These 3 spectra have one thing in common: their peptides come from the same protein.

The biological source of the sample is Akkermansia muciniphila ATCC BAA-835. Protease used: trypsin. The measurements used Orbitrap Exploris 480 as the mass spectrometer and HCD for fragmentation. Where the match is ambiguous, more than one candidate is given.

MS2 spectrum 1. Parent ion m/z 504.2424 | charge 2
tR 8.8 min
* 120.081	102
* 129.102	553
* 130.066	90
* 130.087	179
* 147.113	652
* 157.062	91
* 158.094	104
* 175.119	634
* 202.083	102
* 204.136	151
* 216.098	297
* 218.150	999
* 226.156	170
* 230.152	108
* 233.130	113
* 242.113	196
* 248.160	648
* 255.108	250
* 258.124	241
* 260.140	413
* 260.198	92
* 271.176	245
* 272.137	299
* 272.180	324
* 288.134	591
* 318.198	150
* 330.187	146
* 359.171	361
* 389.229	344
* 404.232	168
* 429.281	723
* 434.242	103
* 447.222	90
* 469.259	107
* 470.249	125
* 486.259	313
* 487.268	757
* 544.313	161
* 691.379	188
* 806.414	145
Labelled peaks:
y4 429.281
y1 147.113
y1-H2O 129.102
y6 691.379
y1-NH3 130.087
y5 544.313
y2 204.136
y7 806.414
immonium F 120.081
b3 202.083
y8²⁺ 447.222
What it could be:
  GGSDFDPKGK (firm, 99%)

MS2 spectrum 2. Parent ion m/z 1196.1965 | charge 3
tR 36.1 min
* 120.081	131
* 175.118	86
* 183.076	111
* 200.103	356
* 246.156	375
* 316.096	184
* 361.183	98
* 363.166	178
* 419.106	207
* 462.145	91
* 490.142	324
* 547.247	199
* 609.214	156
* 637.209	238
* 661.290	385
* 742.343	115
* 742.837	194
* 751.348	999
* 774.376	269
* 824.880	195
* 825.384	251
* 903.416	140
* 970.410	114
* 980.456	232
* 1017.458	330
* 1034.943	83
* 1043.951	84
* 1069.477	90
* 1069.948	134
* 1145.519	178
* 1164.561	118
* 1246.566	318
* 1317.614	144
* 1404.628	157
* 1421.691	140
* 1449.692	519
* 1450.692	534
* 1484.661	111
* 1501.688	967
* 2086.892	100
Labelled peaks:
y14²⁺ 751.348
y14 1501.688
b12+i 1450.692
b12 1449.692
y6 661.290
y2 246.156
b2 200.103
y9 1017.458
int PCDCA 490.142
y11 1246.566
y7 774.376
b14²⁺ 825.384
int PCDCAF 637.209
b8 980.456
int PCDC 419.106
y5 547.247
y15²⁺ 824.880
y14-NH3²⁺ 742.837
int PCD 316.096
y10 1145.519
b3 363.166
y13 1404.628
y12 1317.614
y8 903.416
a12 1421.691
immonium F 120.081
y14-H2O²⁺ 742.343
y14-NH3 1484.661
b2-NH3 183.076
y3 361.183
y1 175.118
b18-NH3²⁺ 1034.943
What it could be:
  AQYFEGQRPWSVPCDCAFPSATQNEINGEDAR (firm, 99%)

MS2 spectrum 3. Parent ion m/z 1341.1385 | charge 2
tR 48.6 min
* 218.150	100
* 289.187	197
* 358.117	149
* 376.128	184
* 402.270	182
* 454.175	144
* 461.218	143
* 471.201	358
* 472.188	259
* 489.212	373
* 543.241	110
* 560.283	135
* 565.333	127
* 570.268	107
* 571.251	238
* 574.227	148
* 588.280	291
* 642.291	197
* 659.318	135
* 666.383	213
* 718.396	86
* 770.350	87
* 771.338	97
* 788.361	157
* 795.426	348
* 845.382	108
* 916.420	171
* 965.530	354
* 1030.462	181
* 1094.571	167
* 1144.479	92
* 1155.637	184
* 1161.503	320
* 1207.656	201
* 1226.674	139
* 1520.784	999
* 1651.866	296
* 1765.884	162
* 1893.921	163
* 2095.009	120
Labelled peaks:
y14 1520.784
b5 489.212
b5-H2O 471.201
y9 965.530
y7 795.426
b12 1161.503
b6 588.280
b5-NH3 472.188
b6-NH3 571.251
y6 666.383
y11 1207.656
b7-NH3 642.291
y3 289.187
b4 376.128
y4 402.270
b11 1030.462
b10 916.420
y10 1094.571
y18 1893.921
b8 788.361
b4-H2O 358.117
a5 461.218
a6 560.283
b7 659.318
y5 565.333
b9 845.382
b6-H2O 570.268
y2 218.150
b8-NH3 771.338
b12-NH3 1144.479
b8-H2O 770.350
What it could be:
  NGCTLVAEGANMPTDLEGIETYLAAK (firm, 99%)

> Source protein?
Glutamate dehydrogenase (Amuc_2051, B2UP90).

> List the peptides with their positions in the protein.
GGSDFDPKGK (128-137), AQYFEGQRPWSVPCDCAFPSATQNEINGEDAR (302-333), NGCTLVAEGANMPTDLEGIETYLAAK (338-363).

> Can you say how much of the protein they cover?
68 of 451 residues (15%).